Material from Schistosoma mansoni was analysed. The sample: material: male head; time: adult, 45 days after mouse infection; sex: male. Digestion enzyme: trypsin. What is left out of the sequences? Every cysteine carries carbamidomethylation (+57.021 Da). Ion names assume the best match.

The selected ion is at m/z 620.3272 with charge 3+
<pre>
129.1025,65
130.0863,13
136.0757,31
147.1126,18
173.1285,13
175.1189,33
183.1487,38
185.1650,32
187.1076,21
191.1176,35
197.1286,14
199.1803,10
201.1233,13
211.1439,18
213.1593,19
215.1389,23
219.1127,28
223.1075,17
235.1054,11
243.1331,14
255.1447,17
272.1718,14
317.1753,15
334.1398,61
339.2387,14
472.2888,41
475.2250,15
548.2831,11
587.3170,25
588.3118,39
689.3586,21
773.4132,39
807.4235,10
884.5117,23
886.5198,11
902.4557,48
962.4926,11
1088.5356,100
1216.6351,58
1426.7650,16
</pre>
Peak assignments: int. VT-CO = 173.13, y1 = 175.12, int. PI-CO = 183.15, int. SV = 187.11, a2 = 191.12, int. VP = 197.13, int. VT = 201.12, int. PI = 211.14, b2 = 219.11, y2-NH3 = 255.14, y2 = 272.17, b3 = 334.14, int. PIK = 339.24, y4 = 472.29, y5 = 587.32, y7 = 773.41, y8 = 902.46, y9 = 1088.54, y10 = 1216.64, y12 = 1426.77
Rank 1: FADVPIKWESVDVTPR, very high, 99%
Molecular formula: C86H131N21O25
Monoisotopic mass: 1857.9625 Da
Intensity explained: 61%
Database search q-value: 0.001
Protein match: Isocitrate dehydrogenase [NAD] subunit, mitochondrial (A0A3Q0KUU4)
Residues: 48-63
Protein's organism: Schistosoma mansoni
Observed mass: 1857.960 Da